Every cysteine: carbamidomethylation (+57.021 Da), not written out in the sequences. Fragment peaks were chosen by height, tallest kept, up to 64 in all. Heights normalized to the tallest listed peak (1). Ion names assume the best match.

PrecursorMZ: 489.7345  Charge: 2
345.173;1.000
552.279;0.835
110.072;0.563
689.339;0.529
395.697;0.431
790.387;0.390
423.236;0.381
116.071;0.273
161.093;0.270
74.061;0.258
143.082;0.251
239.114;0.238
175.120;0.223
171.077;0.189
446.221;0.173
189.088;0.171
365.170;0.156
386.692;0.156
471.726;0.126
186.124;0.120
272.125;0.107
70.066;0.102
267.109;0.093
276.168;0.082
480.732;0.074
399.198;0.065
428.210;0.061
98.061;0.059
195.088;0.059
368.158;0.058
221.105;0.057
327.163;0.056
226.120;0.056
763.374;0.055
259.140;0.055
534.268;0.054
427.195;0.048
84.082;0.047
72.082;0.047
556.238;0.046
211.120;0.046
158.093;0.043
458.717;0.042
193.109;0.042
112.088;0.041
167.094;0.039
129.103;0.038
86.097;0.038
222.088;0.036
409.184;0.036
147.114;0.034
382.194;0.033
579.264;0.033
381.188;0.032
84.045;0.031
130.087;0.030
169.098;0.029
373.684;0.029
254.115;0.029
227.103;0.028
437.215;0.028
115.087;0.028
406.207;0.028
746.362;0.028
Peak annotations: {"175.120": "y1", "276.168": "y2", "423.236": "y3", "552.279": "y4", "689.339": "y5", "345.173": "y5²⁺", "790.387": "y6", "395.697": "y6²⁺", "446.221": "y7²⁺", "189.088": "b2", "427.195": "b4", "556.238": "b5", "158.093": "y1-NH3", "259.140": "y2-NH3", "406.207": "y3-NH3", "534.268": "y4-H2O", "386.692": "y6-H2O²⁺", "437.215": "y7-H2O²⁺", "171.077": "b2-H2O", "272.125": "b3-H2O", "409.184": "b4-H2O", "161.093": "a2", "399.198": "a4", "480.732": "precursor-H2O²⁺", "211.120": "int(TH-CO)", "221.105": "int(TH-H2O)", "239.114": "int(TH)", "267.109": "int(HE)", "368.158": "int(THE)", "74.061": "imm(T)", "84.045": "imm(E-H2O)", "110.072": "imm(H)", "112.088": "imm(R-NH3)"}
Peptide matches:
#1 STTHEFTR, high
Modifications: none; Elemental formula: C41H63N13O15; Calculated mass: 977.4567 Da; Error: -2.3 ppm; Matched intensity: 77%; Cleavages seen: 7 of 7; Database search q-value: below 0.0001; Taxon: Gibberella zeae; Observed mass: 977.454 Da; Residues whose order the peaks leave open: none

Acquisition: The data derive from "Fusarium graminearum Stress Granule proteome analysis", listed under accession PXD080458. Organism(s): Fusarium graminearum. Sample conditions: extract: stress granule-enriched fraction. The protease used was trypsin. Spectra from Q Exactive.